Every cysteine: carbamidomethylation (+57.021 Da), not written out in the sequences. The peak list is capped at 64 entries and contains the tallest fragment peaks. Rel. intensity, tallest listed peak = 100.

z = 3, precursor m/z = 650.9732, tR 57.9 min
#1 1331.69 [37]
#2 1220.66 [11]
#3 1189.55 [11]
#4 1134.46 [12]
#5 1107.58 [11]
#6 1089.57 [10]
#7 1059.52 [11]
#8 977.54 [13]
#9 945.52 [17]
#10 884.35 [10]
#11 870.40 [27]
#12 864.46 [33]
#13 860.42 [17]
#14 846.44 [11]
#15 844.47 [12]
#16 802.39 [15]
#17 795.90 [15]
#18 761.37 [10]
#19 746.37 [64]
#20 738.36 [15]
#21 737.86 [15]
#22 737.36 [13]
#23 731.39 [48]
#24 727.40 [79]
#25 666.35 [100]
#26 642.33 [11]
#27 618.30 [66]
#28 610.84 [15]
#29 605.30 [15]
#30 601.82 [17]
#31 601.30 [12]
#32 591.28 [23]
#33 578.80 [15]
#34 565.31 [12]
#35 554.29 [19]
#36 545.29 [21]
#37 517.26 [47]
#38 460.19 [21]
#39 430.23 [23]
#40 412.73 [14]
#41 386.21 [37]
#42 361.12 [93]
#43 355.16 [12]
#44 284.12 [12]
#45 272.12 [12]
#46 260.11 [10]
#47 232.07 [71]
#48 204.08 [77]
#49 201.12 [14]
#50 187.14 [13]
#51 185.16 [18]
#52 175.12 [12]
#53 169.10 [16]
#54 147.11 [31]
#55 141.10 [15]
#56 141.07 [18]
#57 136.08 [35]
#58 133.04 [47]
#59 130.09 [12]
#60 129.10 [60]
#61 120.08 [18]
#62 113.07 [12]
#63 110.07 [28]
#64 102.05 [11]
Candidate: CAEVCPADAIHPISPADK
Estimated probability: 99%
Runners-up: n/a
Modifications: only the fixed ones; Chemical formula: C82H131N23O28S2; Calculated monoisotopic mass: 1949.8975 Da; Error: +0.1 ppm; Intensity explained: 63%; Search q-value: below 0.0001; Neutral mass: 1949.898 Da
Identified fragments: imm E = 102.05, imm H = 110.07, y1-H2O = 129.10, y1-NH3 = 130.09, a1 = 133.04, internal-PA-CO = 141.10, y1 = 147.11, internal-PA = 169.10, internal-IS = 201.12, a2 = 204.08, b2 = 232.07, internal-VC = 260.11, internal-PAD = 284.12, internal-PADA = 355.16, b3 = 361.12, y4 = 430.23, b4 = 460.19, y5 = 517.26, internal-PADAIH = 605.30, y13++ = 666.35, y7 = 727.40, y14-H2O++ = 737.36, y14-NH3++ = 737.86, y14-NH3++ 13C = 738.36, y14++ = 746.37, y15++ = 795.90, y8-H2O = 846.44, y16++ = 860.42, y8 = 864.46, y9 = 977.54, y13 = 1331.69
Looks chimeric with: LKDAHPGSTVTILTMGPGR/3 at m/z 651.02, with y1 = 175.12, y4 = 386.21, b5 = 565.31, y6 = 618.30, y7 = 731.39, y8 = 844.47, y9 = 945.52, b11 = 1107.58, b12 = 1220.66

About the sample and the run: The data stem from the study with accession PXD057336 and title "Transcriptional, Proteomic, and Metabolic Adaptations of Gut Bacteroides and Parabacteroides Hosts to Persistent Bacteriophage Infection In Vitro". The digest was prepared with trypsin. How were the spectra acquired? On Orbitrap Exploris 480, using HCD.